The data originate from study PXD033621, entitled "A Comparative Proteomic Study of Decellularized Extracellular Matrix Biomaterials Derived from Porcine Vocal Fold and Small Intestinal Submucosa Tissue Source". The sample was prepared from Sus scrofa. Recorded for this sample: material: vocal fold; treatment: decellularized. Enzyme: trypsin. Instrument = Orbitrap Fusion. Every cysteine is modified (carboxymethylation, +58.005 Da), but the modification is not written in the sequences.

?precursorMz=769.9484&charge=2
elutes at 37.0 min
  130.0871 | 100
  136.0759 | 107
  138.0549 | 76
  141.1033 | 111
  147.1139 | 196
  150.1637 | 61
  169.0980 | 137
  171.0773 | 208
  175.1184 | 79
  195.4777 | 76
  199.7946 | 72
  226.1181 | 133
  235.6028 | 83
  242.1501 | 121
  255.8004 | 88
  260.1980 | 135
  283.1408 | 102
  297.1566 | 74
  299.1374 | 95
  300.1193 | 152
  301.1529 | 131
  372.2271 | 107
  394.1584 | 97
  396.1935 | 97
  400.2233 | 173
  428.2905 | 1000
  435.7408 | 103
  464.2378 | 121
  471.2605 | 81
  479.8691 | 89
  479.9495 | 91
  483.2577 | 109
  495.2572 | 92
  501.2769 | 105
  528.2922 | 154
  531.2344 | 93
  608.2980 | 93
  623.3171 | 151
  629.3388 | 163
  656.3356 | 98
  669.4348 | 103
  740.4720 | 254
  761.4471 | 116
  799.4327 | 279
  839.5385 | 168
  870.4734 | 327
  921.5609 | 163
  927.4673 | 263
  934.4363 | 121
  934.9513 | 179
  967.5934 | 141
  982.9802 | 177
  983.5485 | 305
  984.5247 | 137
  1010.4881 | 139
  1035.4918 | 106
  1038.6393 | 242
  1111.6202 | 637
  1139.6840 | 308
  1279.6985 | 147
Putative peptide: KGDVTAQVALQPALK, probability 99%
Molecular formula: C68H119N19O21
Intensity explained: 58%
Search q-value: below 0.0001
Precursor neutral mass: 1537.882 Da
Interpreted peaks: y1-NH3 = 130.0871, y1 = 147.1139, b2-NH3 = 169.0980, int QP = 226.1181, int LQ = 242.1501, y2 = 260.1980, b3-H2O = 283.1408, int QPA = 297.1566, b3 = 301.1529, a4 = 372.2271, b4 = 400.2233, y4 = 428.2905, b9(2+) = 435.7408, b5-H2O = 483.2577, y6 = 669.4348, y7 = 740.4720, precursor-NH3(2+) = 761.4471, b8 = 799.4327, y8 = 839.5385, b9 = 870.4734, y9 = 967.5934, b10 = 983.5485, y10 = 1038.6393, b11 = 1111.6202, y11 = 1139.6840, b13 = 1279.6985